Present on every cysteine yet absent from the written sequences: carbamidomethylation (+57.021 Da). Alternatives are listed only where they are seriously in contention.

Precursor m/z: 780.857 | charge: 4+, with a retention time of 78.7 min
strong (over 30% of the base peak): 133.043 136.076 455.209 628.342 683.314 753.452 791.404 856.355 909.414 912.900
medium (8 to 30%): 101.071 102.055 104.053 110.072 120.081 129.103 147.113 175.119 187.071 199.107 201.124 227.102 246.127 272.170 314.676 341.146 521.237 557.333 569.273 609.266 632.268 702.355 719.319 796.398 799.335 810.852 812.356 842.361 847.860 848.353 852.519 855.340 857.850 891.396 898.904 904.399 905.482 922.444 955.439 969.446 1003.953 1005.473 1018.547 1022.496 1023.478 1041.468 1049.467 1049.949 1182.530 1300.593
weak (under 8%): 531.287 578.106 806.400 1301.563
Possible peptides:
1) NARPEDLMNMQHCNLLCLPENYQMK as its M+1 isotope (0.90)
Theoretical neutral mass: 3118.3915 Da; Matched intensity: 60%; Measured neutral mass: 3119.399 Da (M+1 peak); Residues whose order the peaks leave open: N1-D6, M8-N9, M10-Q11, E20-N21, Y22-M24
Peak labels:
ion	m/z
imm. Q	101.071
imm. E	102.055
imm. M	104.053
imm. H	110.072
y1-H2O	129.103
imm. C(cam)	133.043
imm. Y	136.076
y1	147.113
int PE-CO	199.107
int PE	227.102
int PEN	341.146
y7++	455.209
b9++	521.237
y4	569.273
int PENYQ	632.268
b6	683.314
b12++	719.319
b7	796.398
b13++	799.335
y6	812.356
b14-NH3++	847.860
b14++	856.355
y7-H2O	891.396
b15-NH3++	904.399
y7	909.414
b15++	912.900
b16++	969.446
y8-NH3	1005.473
y8	1022.496
b9-H2O	1023.478
b9	1041.468
b17++	1049.467
y9	1182.530
b11	1300.593

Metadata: The origin of the sample is Homo sapiens. Sample conditions: material: kidney tissue; method: LC-MS/MS, Q Exactive HF. Digested with trypsin. Ions fragmented via HCD.